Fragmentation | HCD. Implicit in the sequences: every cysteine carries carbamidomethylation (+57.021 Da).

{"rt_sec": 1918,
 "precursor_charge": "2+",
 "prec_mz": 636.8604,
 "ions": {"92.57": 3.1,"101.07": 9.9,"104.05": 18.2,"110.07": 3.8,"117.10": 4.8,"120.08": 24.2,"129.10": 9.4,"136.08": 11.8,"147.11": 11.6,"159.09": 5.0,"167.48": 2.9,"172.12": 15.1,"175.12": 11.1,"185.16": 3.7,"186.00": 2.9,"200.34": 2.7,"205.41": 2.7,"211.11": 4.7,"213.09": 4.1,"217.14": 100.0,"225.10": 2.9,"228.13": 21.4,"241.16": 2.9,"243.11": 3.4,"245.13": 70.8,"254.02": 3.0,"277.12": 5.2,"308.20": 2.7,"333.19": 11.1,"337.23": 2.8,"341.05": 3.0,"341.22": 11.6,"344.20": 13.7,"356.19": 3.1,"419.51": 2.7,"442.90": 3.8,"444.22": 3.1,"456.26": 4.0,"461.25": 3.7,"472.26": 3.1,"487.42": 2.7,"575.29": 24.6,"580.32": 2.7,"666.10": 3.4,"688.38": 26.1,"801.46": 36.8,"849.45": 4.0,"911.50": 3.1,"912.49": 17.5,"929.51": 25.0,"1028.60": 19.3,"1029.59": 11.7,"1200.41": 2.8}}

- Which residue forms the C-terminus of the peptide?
  Lysine (K)

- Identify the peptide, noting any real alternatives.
  MLVQLINQWK (prob. 99%)

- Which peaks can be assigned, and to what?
  101.07  imm. Q
104.05  imm. M
129.10  y1-H2O
147.11  y1
159.09  imm. W
217.14  a2
228.13  internal VQ
245.13  b2
333.19  y2
341.22  internal LVQ
344.20  b3
356.19  internal INQ
444.22  y3-NH3
461.25  y3
472.26  b4
575.29  y4
688.38  y5
801.46  y6
912.49  y7-NH3
929.51  y7
1028.60  y8

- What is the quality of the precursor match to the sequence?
  The calculated m/z comes out at 636.8603, for an error of +0.2 ppm.

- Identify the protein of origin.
  Protein furry homolog-like (FRYL, O94915), residues 640 to 649.